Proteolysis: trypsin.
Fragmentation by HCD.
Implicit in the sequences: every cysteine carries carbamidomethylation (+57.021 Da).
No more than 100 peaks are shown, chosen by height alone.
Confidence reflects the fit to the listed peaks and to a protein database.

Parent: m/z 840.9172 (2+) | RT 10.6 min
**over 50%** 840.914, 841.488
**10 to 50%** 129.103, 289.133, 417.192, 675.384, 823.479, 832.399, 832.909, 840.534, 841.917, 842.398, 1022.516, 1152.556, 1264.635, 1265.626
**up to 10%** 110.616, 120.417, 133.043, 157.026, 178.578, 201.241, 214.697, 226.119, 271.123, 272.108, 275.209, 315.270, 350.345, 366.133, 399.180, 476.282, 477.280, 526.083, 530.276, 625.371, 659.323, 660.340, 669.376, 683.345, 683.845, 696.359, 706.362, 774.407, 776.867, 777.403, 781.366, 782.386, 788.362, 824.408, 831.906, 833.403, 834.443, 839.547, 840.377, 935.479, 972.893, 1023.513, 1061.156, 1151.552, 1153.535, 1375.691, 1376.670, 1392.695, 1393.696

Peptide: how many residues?
14 amino acid residues.

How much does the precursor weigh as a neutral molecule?
1679.820 Da, the result of (m/z minus 1.00728) times 2.

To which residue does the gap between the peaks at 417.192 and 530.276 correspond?
A gap of 113.084 fits leucine or isoleucine (L/I), residue mass 113.084.

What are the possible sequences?
CKQLESTQTESNKK 0.99

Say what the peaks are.
840.914 is prec++; 832.399 is prec-NH3++; 129.103 is y1-H2O; 1022.516 is y9; 417.192 is b3; 289.133 is b2; 1264.635 is y11; 1152.556 is y10 isotope; 1151.552 is y10; 1392.695 is y12; 271.123 is b2-H2O; 1023.513 is y9 isotope; 272.108 is b2-NH3; 831.906 is prec-H2O++; 1393.696 is y12 isotope; 659.323 is b5; 530.276 is b4; 476.282 is y4; 935.479 is y8; 399.180 is b3-H2O; 477.280 is y4 isotope; 275.209 is y2; 133.043 is a1

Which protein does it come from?
Kinesin-1 heavy chain (KIF5B, P33176), residues 608 to 621.